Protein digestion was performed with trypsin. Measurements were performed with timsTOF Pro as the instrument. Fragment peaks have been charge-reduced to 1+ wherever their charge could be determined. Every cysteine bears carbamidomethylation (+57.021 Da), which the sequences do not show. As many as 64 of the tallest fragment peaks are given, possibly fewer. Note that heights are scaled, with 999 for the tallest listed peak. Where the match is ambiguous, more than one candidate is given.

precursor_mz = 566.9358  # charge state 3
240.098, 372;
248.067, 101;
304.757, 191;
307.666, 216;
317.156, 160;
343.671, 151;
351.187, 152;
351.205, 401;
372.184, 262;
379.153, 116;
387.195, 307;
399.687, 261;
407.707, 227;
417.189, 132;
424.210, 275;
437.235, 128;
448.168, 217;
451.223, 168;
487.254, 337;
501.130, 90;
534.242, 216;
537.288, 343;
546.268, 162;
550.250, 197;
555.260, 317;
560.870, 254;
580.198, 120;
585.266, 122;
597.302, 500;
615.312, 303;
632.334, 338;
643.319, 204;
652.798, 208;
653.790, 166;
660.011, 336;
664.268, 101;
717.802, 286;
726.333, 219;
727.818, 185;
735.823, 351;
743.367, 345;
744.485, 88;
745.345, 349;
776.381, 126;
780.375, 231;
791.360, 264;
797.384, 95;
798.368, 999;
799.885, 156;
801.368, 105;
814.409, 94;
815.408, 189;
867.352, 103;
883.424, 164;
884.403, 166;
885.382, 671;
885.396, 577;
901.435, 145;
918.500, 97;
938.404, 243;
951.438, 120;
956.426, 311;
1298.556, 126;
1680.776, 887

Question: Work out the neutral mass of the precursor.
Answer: A neutral mass of 1697.786 Da follows from (m/z − 1.00728) × 3.

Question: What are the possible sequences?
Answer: TKQEQQASCTWFGK
Assignment confidence: secure, 99%

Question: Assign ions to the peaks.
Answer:
* 798.368 = y6
* 885.396 = y7
* 597.302 = b5-18
* 351.205 = y3
* 743.367 = b6
* 537.288 = y4
* 487.254 = b4
* 956.426 = y8
* 615.312 = b5
* 372.184 = b6^2
* 399.687 = y6^2
* 938.404 = y8-18
* 407.707 = b7^2
* 726.333 = b6-17
* 448.168 = CTW internal
* 534.242 = y9-17^2
* 451.223 = b8^2
* 884.403 = b8-17
* 883.424 = b8-18
* 901.435 = b8
* 797.384 = b7-17
* 814.409 = b7

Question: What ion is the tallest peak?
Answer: The annotation at m/z 798.368 is y6, which stands for the last 6 residues (CTWFGK), charge 1+.